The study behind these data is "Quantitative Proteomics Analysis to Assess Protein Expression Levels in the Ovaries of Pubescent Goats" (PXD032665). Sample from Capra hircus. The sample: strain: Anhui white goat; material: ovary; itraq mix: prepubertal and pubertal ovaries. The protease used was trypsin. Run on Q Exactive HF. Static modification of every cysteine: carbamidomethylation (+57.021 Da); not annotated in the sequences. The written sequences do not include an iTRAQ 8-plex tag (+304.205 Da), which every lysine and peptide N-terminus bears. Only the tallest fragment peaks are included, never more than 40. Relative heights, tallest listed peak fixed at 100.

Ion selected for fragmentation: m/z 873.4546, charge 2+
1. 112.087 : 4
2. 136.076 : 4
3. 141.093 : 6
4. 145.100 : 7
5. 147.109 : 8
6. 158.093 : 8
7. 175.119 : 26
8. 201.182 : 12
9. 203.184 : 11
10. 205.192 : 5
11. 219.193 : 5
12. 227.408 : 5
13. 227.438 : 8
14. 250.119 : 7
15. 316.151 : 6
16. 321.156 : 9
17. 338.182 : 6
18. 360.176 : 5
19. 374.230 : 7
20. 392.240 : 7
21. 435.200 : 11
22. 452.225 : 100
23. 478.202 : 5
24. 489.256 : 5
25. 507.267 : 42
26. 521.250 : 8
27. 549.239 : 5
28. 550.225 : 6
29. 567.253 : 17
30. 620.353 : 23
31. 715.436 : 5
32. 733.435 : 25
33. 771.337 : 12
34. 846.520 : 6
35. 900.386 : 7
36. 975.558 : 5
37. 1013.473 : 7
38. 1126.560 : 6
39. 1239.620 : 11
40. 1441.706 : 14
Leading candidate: SDLLLEGFN[Deamidated]NYR (0.99)
Molecular formula: C71[13C]7H120N19[15N]O25 | Theoretical neutral mass: 1744.8939 Da | Share of listed intensity explained: 75% | Cleavages seen: 10 of 11 | Order not shown by the fragments: G7-F8
Fragment assignments: y1+ (175.119) | y2+ (338.182) | y3+ (452.225) | y4+ (567.253) | y6+ (771.337) | y7+ (900.386) | y8+ (1013.473) | y9+ (1126.560) | y10+ (1239.620) | b1+ (392.240) | b2+ (507.267) | b3+ (620.353) | b4+ (733.435) | b5+ (846.520) | b6+ (975.558) | y1-NH3+ (158.093) | y2-NH3+ (321.156) | y3-NH3+ (435.200) | y4-H2O+ (549.239) | y4-NH3+ (550.225) | b2-H2O+ (489.256) | b4-H2O+ (715.436) | Imm-R-NH3 (112.087) | Imm-Y (136.076)